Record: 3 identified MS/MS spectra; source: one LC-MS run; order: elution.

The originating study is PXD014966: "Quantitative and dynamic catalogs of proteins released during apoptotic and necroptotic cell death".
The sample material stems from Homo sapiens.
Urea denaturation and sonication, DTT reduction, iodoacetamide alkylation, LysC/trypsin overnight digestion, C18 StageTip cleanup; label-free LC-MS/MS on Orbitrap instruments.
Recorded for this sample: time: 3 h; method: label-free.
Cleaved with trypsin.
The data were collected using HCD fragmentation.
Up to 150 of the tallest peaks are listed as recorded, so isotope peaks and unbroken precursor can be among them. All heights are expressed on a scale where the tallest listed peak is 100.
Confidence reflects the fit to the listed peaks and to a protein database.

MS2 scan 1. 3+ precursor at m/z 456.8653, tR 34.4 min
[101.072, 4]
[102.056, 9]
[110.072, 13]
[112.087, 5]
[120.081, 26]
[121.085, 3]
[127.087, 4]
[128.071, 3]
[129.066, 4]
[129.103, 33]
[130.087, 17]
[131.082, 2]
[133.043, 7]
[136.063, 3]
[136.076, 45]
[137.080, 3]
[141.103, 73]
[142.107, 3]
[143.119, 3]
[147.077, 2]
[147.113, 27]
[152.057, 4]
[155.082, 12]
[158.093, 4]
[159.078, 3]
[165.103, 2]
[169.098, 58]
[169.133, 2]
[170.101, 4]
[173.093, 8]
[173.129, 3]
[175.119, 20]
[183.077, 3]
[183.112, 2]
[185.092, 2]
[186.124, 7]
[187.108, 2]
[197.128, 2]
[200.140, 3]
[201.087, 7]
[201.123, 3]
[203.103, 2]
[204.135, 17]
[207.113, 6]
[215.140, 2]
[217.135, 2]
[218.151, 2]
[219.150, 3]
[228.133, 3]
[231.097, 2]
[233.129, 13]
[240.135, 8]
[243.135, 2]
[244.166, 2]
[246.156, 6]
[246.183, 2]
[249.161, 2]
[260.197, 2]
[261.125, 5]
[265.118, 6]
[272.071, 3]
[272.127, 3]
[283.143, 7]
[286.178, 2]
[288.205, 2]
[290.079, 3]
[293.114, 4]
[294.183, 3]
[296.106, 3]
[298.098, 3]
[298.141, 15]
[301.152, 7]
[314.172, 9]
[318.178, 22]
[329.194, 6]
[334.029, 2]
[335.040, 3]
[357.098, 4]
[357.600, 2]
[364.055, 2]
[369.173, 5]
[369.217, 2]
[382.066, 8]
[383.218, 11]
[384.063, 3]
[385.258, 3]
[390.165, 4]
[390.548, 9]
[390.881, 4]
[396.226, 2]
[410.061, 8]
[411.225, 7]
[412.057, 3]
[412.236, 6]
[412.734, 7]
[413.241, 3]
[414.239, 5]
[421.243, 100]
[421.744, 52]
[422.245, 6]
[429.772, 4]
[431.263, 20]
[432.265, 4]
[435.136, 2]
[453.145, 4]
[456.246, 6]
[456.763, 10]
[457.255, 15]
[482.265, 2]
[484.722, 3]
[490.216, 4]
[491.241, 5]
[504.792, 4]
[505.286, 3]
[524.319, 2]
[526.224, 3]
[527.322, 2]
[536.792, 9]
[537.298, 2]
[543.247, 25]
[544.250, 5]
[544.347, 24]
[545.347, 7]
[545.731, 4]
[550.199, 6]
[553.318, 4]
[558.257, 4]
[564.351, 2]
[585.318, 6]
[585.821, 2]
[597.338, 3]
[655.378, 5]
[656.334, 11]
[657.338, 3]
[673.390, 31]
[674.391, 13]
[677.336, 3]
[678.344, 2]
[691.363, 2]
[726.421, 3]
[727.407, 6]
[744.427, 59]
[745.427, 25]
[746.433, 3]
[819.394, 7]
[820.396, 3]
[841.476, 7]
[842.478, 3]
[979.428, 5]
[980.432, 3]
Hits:
#1 PYEC[Carbamidomethyl]YIC[Carbamidomethyl]HAR: near certain, 99%
Assignments:
m/z 175.119: y1
m/z 246.156: y2
m/z 383.218: y3
m/z 543.247: y4
m/z 272.127: y4^2
m/z 656.334: y5
m/z 819.394: y6
m/z 979.428: y7
m/z 490.216: y7^2
m/z 261.125: b2
m/z 390.165: b3
m/z 550.199: b4
m/z 158.093: y1-NH3
m/z 526.224: y4-NH3
m/z 545.731: y8-H2O^2
m/z 233.129: a2
m/z 102.056: immonium E
m/z 110.072: immonium H
m/z 112.087: immonium R-NH3
m/z 133.043: immonium C(cam)
m/z 136.076: immonium Y
m/z 137.080: immonium Y isotope
m/z 544.250: y4 isotope
m/z 657.338: y5 isotope
m/z 820.396: y6 isotope
m/z 980.432: y7 isotope

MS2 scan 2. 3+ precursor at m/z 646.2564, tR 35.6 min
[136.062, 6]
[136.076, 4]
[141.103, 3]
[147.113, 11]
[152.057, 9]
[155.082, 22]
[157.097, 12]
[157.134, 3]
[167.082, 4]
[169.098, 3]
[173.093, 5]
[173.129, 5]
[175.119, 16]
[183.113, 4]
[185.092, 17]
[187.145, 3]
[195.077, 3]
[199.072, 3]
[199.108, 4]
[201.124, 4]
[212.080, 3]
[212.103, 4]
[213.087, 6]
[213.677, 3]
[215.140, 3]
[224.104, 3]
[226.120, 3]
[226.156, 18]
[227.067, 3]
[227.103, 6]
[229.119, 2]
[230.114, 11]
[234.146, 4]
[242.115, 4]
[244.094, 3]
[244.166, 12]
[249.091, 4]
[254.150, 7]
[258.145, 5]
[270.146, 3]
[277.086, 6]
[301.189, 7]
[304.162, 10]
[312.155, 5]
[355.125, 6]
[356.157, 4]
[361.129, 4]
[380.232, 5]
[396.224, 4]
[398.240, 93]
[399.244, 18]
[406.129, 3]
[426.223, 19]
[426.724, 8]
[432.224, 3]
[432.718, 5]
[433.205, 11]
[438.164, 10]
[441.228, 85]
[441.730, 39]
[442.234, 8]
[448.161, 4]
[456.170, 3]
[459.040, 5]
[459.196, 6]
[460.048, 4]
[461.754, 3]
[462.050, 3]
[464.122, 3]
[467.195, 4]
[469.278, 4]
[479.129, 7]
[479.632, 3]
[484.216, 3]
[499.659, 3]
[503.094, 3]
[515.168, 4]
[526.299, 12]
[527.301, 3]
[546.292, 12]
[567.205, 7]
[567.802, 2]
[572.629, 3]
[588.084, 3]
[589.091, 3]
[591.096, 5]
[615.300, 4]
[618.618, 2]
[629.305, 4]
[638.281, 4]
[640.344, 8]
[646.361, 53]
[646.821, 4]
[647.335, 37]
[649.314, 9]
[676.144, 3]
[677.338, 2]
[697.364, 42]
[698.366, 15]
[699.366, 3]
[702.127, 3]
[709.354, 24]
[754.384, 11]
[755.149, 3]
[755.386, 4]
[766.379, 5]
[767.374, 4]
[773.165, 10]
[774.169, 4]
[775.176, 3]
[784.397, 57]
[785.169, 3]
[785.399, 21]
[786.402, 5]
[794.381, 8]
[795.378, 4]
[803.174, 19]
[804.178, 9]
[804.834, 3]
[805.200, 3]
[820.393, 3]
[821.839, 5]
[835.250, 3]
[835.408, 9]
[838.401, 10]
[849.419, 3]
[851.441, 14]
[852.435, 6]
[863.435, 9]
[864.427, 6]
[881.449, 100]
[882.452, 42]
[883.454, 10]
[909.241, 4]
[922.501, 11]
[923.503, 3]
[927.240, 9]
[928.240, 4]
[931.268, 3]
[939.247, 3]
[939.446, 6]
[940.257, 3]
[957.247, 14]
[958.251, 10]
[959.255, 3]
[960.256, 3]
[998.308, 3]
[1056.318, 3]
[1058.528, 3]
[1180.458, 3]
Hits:
#1 M[Oxidation]EEESGAPGVPSGNGAPGPK and an iron(III) ion in place of three protons (+52.911 Da), position not fixed by the fragments: very likely, 90%
Assignments:
m/z 147.113: y1
m/z 244.166: y2
m/z 301.189: y3
m/z 398.240: y4
m/z 469.278: y5
m/z 526.299: y6
m/z 640.344: y7
m/z 697.364: y8
m/z 784.397: y9
m/z 881.449: y10
m/z 441.228: y10^2
m/z 567.802: y13^2
m/z 277.086: b2
m/z 459.040: b3
m/z 588.084: b4
m/z 803.174: b7
m/z 957.247: b9
m/z 1056.318: b10
m/z 226.156: y2-H2O
m/z 380.232: y4-H2O
m/z 766.379: y9-H2O
m/z 863.435: y10-H2O
m/z 864.427: y10-NH3
m/z 432.224: y10-H2O^2
m/z 432.718: y10-NH3^2
m/z 821.839: y18-H2O^2
m/z 213.087: b2-CH4SO
m/z 785.169: b7-H2O
m/z 939.247: b9-H2O
m/z 249.091: a2
m/z 775.176: a7
m/z 141.103: internal AP-CO
m/z 155.082: internal PG
m/z 157.097: internal GV
m/z 167.082: internal PS-H2O
m/z 169.098: internal AP
m/z 185.092: internal PS
m/z 224.104: internal PSG-H2O
m/z 226.120: internal GAP
m/z 242.115: internal PSG
m/z 254.150: internal PGV
m/z 356.157: internal PSGN
m/z 484.216: internal PSGNGA
m/z 399.244: y4 isotope
m/z 441.730: y10^2 isotope
m/z 442.234: y10^2 2nd isotope
m/z 527.301: y6 isotope
m/z 698.366: y8 isotope
m/z 699.366: y8 2nd isotope
m/z 785.399: y9 isotope
m/z 786.402: y9 2nd isotope
m/z 804.178: b7 isotope
m/z 882.452: y10 isotope
m/z 883.454: y10 2nd isotope
m/z 940.257: b9-H2O isotope
m/z 958.251: b9 isotope
m/z 959.255: b9 2nd isotope
m/z 960.256: b9 3rd isotope

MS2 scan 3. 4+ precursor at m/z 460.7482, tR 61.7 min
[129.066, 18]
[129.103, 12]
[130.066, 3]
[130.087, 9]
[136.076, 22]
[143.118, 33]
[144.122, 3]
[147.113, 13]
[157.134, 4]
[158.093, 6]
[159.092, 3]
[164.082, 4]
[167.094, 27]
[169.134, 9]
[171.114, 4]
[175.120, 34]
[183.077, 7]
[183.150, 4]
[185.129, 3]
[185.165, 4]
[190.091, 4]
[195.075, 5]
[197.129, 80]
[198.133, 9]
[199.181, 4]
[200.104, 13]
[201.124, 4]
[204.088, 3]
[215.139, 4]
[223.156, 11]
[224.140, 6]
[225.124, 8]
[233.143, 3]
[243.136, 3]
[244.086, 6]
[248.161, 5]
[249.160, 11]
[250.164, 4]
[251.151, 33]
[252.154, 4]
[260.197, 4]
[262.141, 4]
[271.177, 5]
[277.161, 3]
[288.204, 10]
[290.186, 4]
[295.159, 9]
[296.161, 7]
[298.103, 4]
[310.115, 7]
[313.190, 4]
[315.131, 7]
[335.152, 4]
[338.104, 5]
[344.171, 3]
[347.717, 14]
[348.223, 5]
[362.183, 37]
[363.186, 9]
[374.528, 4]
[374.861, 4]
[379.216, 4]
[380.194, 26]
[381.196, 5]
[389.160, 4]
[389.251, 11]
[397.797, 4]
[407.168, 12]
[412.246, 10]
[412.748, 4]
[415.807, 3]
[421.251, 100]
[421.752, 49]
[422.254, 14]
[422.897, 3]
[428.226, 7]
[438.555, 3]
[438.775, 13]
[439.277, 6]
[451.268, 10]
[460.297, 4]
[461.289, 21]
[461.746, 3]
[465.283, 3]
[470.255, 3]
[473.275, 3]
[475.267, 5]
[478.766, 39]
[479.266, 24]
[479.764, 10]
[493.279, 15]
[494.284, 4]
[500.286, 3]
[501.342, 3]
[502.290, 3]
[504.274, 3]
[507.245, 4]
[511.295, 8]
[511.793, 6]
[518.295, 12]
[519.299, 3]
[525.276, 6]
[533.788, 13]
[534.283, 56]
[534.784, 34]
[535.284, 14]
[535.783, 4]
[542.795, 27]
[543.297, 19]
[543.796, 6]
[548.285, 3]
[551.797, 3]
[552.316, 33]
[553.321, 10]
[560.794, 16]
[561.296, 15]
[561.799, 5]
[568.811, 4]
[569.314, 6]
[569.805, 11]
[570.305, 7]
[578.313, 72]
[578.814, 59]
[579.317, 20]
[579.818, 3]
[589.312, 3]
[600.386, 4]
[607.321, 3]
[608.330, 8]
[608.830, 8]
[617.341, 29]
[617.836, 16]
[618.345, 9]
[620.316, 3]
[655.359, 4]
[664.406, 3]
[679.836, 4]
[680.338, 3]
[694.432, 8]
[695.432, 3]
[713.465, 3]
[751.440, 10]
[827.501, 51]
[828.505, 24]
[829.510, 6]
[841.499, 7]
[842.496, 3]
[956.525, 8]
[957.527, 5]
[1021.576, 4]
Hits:
#1 HLEINPDH[Carbamidomethyl]PIVETLR: very likely, 90%
Assignments:
m/z 175.120: y1
m/z 288.204: y2
m/z 389.251: y3
m/z 518.295: y4
m/z 827.501: y7
m/z 1021.576: y8
m/z 511.295: y8^2
m/z 568.811: y9^2
m/z 617.341: y10^2
m/z 251.151: b2
m/z 380.194: b3
m/z 493.279: b4
m/z 607.321: b5
m/z 507.245: b8^2
m/z 158.093: y1-NH3
m/z 271.177: y2-NH3
m/z 500.286: y4-H2O
m/z 502.290: y8-H2O^2
m/z 608.330: y10-H2O^2
m/z 233.143: b2-H2O
m/z 362.183: b3-H2O
m/z 475.267: b4-H2O
m/z 589.312: b5-H2O
m/z 295.159: b5-H2O^2
m/z 223.156: a2
m/z 465.283: a4
m/z 407.168: internal PDH[Carbamidomethyl]
m/z 252.154: b2 isotope
m/z 363.186: b3-H2O isotope
m/z 381.196: b3 isotope
m/z 494.284: b4 isotope
m/z 511.793: y8^2 isotope
m/z 519.299: y4 isotope
m/z 608.830: y10-H2O^2 isotope
m/z 828.505: y7 isotope
m/z 829.510: y7 2nd isotope